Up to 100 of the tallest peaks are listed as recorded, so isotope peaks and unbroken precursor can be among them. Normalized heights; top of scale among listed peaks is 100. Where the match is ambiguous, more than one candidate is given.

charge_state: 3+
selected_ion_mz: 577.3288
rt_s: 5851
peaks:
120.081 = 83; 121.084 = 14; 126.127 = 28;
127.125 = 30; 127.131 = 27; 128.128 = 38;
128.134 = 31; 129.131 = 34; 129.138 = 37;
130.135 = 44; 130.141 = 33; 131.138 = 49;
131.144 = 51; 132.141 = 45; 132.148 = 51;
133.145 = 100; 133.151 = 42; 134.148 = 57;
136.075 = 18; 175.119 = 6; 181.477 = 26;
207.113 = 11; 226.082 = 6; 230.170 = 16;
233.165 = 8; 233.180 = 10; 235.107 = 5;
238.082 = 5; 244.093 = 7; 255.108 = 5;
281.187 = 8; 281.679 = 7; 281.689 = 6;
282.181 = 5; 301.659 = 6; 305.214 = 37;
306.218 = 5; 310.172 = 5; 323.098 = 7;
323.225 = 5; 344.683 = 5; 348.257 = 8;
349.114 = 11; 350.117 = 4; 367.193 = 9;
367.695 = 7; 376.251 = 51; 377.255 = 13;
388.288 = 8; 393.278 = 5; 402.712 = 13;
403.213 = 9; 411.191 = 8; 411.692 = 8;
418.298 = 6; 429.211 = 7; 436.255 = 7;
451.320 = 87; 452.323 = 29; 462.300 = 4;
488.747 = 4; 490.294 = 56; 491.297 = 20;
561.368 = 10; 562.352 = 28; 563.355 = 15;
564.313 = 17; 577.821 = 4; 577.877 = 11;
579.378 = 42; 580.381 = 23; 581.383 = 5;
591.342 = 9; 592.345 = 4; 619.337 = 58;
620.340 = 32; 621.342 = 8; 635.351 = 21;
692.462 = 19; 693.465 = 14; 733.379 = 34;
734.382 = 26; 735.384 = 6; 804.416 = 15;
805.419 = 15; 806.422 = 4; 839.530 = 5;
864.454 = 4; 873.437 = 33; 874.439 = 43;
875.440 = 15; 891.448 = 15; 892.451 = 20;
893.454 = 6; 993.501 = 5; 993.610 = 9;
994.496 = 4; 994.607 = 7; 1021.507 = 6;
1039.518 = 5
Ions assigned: y(1) (451.320), y(2) (579.378), y(3) (692.462), y(4) (839.530), b(1) (376.251), b(2) (490.294), b(3) (619.337), b(4) (733.379), b(5) (804.416), b(6) (891.448), y(2)-H2O (561.368), y(2)-NH3 (562.352), y(2)-NH3²⁺ (281.679), b(6)-H2O (873.437), a(1) (348.257), a(2) (462.300), a(3) (591.342), int(SF-CO) (207.113), int(NE-H2O) (226.082), int(SF) (235.107), int(NE) (244.093), immonium F (120.081), intact tag (305.214), tag reporter (126.127), tag reporter (127.125), tag reporter (127.131), tag reporter (128.128), tag reporter (128.134), tag reporter (129.131), tag reporter (129.138), tag reporter (130.135), tag reporter (130.141), tag reporter (131.138), tag reporter (131.144), tag reporter (132.141), tag reporter (132.148), tag reporter (133.145), tag reporter (133.151), tag reporter (134.148), immonium F+i (121.084), y(2)-NH3²⁺+i (282.181), intact tag+i (306.218), b(1)+i (377.255), y(1)+i (452.323), b(2)+i (491.297), y(2)-NH3+i (563.355), y(2)+i (580.381), y(2)+2i (581.383), a(3)+i (592.345), b(3)+i (620.340), b(3)+2i (621.342), y(3)+i (693.465), b(4)+i (734.382), b(4)+2i (735.384), b(5)+i (805.419), b(5)+2i (806.422)
Candidate: (+304.21)-ANENASFLQK(+304.21)
Conf.: high, 99%
Alternative assignments: none found
Mods: a TMTpro tag on the N-terminus and a TMTpro tag on K10
Molecular formula: C64[13C]14H126N16[15N]4O23
Mass error: -0.6 ppm
Backbone bonds with an ion: 9 of 9
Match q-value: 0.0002
Precursor neutral mass: 1728.965 Da
Order not shown by the fragments: none

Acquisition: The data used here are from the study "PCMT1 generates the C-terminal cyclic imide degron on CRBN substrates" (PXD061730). The study covers Homo sapiens and Mus musculus. Sample details: run type: fraction series; material: hippocampus; tmt channels: wild type and Crbn knockout mice (4 each); fraction: 10. Proteins were digested with trypsin. Instrument: Orbitrap Eclipse (fragmentation by HCD).